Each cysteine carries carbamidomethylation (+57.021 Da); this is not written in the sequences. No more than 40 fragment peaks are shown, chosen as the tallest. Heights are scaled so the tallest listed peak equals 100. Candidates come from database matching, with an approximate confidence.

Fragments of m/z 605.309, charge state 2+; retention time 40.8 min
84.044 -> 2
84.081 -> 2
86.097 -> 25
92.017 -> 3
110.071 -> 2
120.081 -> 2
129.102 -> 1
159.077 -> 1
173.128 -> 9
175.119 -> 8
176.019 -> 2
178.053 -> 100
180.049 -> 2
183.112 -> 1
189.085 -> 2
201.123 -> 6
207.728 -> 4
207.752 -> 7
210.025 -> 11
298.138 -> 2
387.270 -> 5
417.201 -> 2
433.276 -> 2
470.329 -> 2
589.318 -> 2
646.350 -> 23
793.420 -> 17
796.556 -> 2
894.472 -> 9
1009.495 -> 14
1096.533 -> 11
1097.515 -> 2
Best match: LSDTFGSDLVR
Chance of being right: 0.99
Modifications: none
Calculated monoisotopic mass: 1208.6037 Da
Backbone bonds with an ion: 7 of 10
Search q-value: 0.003
Taxon: Amycolatopsis mediterranei
Neutral mass: 1208.603 Da
Cleavage: one end was not made by the enzyme
Order not shown by the fragments: G6-D8, L9-V10
Peak labels:
imm(L/I): 86.097
y6: 646.350
y7: 793.420
y9: 1009.495
y10: 1096.533
a2: 173.128
y8: 894.472
y1: 175.119
b2: 201.123
y3: 387.270
b3-18: 298.138
b4: 417.201
imm(F): 120.081
b2-18: 183.112

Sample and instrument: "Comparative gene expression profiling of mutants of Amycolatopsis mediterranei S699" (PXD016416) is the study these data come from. The sample material stems from Amycolatopsis mediterranei S699. Conditions of this sample: material: cells. Digestion of the proteins employed trypsin. Spectrometer: Q Exactive.